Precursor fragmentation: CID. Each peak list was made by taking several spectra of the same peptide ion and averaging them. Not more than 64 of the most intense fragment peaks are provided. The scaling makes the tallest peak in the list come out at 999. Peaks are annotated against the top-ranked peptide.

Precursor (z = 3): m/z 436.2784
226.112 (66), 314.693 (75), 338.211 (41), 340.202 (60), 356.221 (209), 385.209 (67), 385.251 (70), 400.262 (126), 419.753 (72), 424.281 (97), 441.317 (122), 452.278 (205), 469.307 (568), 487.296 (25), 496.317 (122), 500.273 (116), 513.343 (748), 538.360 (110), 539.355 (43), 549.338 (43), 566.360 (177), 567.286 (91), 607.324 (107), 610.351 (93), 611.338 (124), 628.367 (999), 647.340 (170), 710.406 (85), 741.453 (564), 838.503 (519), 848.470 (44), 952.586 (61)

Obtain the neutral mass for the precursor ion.
The value is 1305.813 Da, the product of (m/z − 1.00728) and 3.

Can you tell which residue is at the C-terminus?
K = lysine.

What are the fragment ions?
ion	m/z
y_3 +RPK	400.262
y_4 +L	513.343
y_5 +D	628.367
y_5++	314.693
y_6 +L	741.453
y_7 +P	838.503
y_7++	419.753
b_3 +KNL	356.221
b_4 +L	469.307
b_5 +P	566.360
y_4-NH3	496.317
y_5-H2O	610.351
y_5-NH3	611.338
b_2-NH3	226.112
b_3-H2O	338.211
b_4-NH3	452.278
b_5-NH3	549.338
a_4	441.317
a_5	538.360
DLR internal	385.209
a_5 isotope	539.355

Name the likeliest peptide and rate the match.
1) KNLLPLDLRPK - 0.99

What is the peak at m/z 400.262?
At m/z 400.262 the ion is y_3, which denotes the last 3 residues (RPK), charge 1+.